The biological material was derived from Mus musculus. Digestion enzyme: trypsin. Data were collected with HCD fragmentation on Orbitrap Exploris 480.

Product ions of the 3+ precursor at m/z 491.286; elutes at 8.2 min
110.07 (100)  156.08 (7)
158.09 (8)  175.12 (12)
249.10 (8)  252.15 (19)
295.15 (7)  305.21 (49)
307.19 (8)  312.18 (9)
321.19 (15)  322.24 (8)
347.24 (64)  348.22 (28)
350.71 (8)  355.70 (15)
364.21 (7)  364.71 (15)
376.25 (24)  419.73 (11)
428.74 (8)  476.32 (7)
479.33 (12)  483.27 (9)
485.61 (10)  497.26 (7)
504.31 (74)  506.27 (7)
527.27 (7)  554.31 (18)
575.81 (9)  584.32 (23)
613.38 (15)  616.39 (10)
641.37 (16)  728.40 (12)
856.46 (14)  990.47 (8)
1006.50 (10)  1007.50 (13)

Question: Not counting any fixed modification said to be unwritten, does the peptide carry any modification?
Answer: Yes, the peptide has a TMTpro tag on the N-terminus.

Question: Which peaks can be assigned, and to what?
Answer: 110.07 imm H, 158.09 y1-NH3, 175.12 y1, 305.21 whole tag, 355.70 b3-NH3++, 364.21 b3++, 364.71 y6-NH3++, 419.73 b4-H2O++, 428.74 b4++, 485.61 p-NH3+++, 497.26 y8-H2O++, 506.27 y8++, 728.40 y6-NH3, 856.46 b4

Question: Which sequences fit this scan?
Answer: (+304.21)-RHEEILSQR [98%]